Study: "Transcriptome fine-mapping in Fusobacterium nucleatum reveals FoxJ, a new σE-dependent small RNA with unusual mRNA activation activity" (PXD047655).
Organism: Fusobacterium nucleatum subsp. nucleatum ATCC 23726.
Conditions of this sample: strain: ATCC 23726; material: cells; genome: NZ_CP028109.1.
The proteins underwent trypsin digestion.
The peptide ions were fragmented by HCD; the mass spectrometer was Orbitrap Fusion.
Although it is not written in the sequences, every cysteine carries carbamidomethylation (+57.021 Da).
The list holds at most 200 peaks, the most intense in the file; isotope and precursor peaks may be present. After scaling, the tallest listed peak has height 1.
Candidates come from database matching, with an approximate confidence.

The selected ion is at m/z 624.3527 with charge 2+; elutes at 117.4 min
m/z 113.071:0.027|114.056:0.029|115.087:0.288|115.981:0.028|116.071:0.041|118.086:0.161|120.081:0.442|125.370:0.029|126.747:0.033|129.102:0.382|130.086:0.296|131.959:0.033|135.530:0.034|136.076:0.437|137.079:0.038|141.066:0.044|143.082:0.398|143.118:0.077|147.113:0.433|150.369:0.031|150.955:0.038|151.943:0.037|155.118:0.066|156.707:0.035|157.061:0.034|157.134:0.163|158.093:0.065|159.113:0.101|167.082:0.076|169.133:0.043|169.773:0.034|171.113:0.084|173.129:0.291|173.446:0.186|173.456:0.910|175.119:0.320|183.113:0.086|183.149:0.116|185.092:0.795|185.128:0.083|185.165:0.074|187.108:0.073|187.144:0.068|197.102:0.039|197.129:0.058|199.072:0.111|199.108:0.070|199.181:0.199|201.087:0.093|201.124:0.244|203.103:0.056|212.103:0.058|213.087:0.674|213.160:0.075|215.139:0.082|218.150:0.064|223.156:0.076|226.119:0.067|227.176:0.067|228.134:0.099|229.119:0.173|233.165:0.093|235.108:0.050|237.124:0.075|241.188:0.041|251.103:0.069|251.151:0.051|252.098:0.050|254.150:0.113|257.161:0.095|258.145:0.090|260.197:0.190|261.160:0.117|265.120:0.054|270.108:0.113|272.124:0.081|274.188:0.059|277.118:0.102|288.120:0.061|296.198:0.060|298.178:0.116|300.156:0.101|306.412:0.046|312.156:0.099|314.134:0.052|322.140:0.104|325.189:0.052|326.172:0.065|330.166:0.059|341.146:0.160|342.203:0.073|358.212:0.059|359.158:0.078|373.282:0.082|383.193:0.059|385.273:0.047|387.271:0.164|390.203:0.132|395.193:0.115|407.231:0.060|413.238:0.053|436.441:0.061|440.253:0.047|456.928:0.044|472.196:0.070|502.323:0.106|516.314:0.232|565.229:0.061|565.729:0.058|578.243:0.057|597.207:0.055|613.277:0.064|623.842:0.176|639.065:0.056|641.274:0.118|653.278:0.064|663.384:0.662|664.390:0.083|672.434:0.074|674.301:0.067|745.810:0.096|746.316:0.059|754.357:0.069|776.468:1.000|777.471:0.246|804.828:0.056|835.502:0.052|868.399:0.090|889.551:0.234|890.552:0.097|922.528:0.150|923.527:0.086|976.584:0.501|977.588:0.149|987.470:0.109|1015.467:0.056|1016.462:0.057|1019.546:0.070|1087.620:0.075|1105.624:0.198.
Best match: AAESILFEIVR 99%
Modified residues: none
Chemical formula: C57H94N14O17
Monoisotopic mass: 1246.6921 Da
Mass error: -1.0 ppm
Bond coverage: 9 of 10
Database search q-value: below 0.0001
Precursor neutral mass: 1246.691 Da
Stretches of unproven order: none
Annotation: 115.087: a2; 120.081: immonium F; 143.082: b2; 158.093: y1-NH3; 175.119: y1; 257.161: y2-NH3; 270.108: internal-AES-H2O; 272.124: b3; 274.188: y2; 288.120: internal-AES; 312.156: internal-ESI-H2O; 330.166: internal-ESI; 341.146: b4-H2O; 342.203: internal-EIV; 359.158: b4; 387.271: y3; 390.203: internal-LFE; 516.314: y4; 663.384: y5; 664.390: y5 M+1; 776.468: y6; 777.471: y6 M+1; 889.551: y7; 890.552: y7 M+1; 976.584: y8; 977.588: y8 M+1; 1087.620: y9-H2O; 1105.624: y9